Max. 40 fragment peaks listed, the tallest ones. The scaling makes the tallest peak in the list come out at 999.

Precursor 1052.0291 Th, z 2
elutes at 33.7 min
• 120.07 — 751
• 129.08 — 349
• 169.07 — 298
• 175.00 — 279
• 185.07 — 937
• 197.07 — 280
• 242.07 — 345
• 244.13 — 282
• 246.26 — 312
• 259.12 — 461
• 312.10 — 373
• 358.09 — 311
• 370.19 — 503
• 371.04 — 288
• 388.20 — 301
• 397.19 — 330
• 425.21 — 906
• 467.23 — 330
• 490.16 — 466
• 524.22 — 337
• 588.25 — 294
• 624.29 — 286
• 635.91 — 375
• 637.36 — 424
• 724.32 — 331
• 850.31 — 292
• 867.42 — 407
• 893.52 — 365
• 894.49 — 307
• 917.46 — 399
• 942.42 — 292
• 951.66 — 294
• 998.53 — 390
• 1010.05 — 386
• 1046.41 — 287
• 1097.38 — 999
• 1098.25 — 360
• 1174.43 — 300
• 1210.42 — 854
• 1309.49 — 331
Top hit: IAGQPVDLVLSC[+57.0215]VDNFEAR (confident, 99%)
Calculated monoisotopic mass: 2102.0466 Da | Precursor mass error: -1.4 ppm | Backbone bonds with an ion: 10 of 18 | Taxon: Drosophila melanogaster | Precursor neutral mass: 2102.044 Da
Labelled peaks:
1097.38: y9
185.07: b2
1210.42: y10
120.07: imm(F)
370.19: b4
867.42: y15^2
893.52: b9
1098.25: y9 iso1
242.07: b3
1309.49: y11
467.23: b5
246.26: y2
850.31: y7
175.00: y1

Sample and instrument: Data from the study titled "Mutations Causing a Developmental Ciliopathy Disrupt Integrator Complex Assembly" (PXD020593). Organisms in this study: Drosophila melanogaster and Homo sapiens. Digest: trypsin. Instrument: Orbitrap Fusion. Fragments were measured at unit resolution, so match them within 0.5 m/z.